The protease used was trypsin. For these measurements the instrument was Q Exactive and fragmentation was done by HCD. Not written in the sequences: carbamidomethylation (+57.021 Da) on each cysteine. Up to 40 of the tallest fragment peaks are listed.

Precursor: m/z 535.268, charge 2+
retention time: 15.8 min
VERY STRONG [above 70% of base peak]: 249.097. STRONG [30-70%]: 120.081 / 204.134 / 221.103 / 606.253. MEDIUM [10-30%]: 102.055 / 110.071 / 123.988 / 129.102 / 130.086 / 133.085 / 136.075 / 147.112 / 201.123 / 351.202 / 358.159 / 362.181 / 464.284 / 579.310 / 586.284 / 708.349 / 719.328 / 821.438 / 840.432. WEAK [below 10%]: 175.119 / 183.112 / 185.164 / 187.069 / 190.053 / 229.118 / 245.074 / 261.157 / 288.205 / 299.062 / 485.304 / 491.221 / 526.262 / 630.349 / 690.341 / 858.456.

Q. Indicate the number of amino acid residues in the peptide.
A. The peptide has 9 residues.

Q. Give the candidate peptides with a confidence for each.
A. [-17.0265]-QHLEDLFGK (prob. 99%)

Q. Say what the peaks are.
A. 102.055 -> immonium E, 110.071 -> immonium H, 120.081 -> immonium F, 129.102 -> y(1)-H2O, 130.086 -> y(1)-NH3, 147.112 -> y(1), 201.123 -> DL-CO internal, 204.134 -> y(2), 221.103 -> a(2), 229.118 -> DL internal, 245.074 -> ED internal, 249.097 -> b(2), 261.157 -> LF internal, 351.202 -> y(3), 358.159 -> LED internal, 362.181 -> b(3), 464.284 -> y(4), 491.221 -> b(4), 526.262 -> precursor-H2O²⁺, 579.310 -> y(5), 606.253 -> b(5), 690.341 -> y(6)-H2O, 708.349 -> y(6), 719.328 -> b(6), 821.438 -> y(7)

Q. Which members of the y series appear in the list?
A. y1, y2, y3, y4, y5, y6 and y7.

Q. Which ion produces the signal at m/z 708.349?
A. The peak at m/z 708.349 is assigned to y(6), which represents the last 6 residues (EDLFGK), charge 1+.

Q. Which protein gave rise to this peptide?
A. RNA-binding region RNP-1 domain-containing protein (DDB_G0277353, Q54ZV8, Dictyostelium discoideum), residues 313 to 321.

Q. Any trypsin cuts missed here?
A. No, none.